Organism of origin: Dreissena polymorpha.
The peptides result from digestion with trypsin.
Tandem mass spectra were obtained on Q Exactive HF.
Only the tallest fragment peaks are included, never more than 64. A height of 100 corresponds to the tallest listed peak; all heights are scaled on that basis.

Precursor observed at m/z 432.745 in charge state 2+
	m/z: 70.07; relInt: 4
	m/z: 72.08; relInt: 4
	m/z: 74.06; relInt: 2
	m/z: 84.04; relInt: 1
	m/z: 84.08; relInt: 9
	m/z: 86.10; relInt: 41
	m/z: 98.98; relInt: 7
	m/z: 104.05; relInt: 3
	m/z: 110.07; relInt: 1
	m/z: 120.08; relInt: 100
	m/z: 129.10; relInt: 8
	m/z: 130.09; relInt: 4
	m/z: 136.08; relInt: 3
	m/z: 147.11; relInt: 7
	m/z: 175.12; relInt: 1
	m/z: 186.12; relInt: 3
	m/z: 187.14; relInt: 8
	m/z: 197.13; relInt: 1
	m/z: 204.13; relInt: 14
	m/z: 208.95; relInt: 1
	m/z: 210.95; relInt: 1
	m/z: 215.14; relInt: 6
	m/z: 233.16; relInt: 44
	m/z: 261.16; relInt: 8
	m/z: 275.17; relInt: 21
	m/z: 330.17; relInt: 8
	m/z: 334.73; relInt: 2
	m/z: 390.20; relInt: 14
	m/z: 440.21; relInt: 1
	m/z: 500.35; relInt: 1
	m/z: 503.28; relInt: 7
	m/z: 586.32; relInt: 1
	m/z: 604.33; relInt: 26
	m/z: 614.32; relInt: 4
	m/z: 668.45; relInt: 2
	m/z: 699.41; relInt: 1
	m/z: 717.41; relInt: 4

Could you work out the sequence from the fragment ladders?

The precursor at m/z 432.745 with charge 2+ has a neutral mass of 863.475 Da.

y series from the C-terminal end, starting value H2O + H+ (19.018):
y1 147.11: +128.09 = K
y2 204.13: +57.02 = G
y3 275.17: +71.04 = A
y4 390.20: +115.03 = D
y5 503.28: +113.08 = L/I
y6 604.33: +101.05 = T
y7 717.41: +113.08 = L/I
From the last y ion to the intact peptide (MH+): 147.07 = F

The peptide matched here is FLTLDAGK; its mass is calculated as 863.475 Da. Note that the steps do not separate L from I.

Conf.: very strong, 99%
Identified fragments: {"147.11": "y1", "204.13": "y2", "275.17": "y3", "390.20": "y4", "503.28": "y5", "604.33": "y6", "717.41": "y7", "261.16": "b2", "129.10": "y1-H2O", "130.09": "y1-NH3", "186.12": "y2-H2O", "586.32": "y6-H2O", "699.41": "y7-H2O", "233.16": "a2", "187.14": "int. LT-CO", "197.13": "int. LT-H2O", "215.14": "int. LT", "330.17": "int. TLD", "74.06": "imm(T)", "84.08": "imm(K-NH3)", "86.10": "imm(L/I)", "120.08": "imm(F)"}